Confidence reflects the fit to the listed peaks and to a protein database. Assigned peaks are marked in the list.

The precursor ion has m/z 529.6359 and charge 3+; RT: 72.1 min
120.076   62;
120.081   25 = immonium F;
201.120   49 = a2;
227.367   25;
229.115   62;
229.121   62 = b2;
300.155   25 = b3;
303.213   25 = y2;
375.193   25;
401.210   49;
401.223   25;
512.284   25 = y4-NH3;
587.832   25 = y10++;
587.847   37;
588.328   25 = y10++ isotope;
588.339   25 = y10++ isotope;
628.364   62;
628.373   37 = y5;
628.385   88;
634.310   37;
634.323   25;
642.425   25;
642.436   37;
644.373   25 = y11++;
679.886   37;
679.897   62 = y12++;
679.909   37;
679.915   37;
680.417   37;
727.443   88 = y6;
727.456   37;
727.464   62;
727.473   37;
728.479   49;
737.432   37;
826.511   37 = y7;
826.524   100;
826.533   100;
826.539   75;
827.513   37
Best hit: LDALNSFVVVPERK
How sure: 99%
Mods: none
Share of listed intensity explained: 30%
Order taken from the database: L1-D2, N5-F7, V10-E12, R13-K14

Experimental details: organism=Chlamydomonas reinhardtii. Peptides were produced with trypsin as the protease. The spectra were recorded on TripleTOF 5600.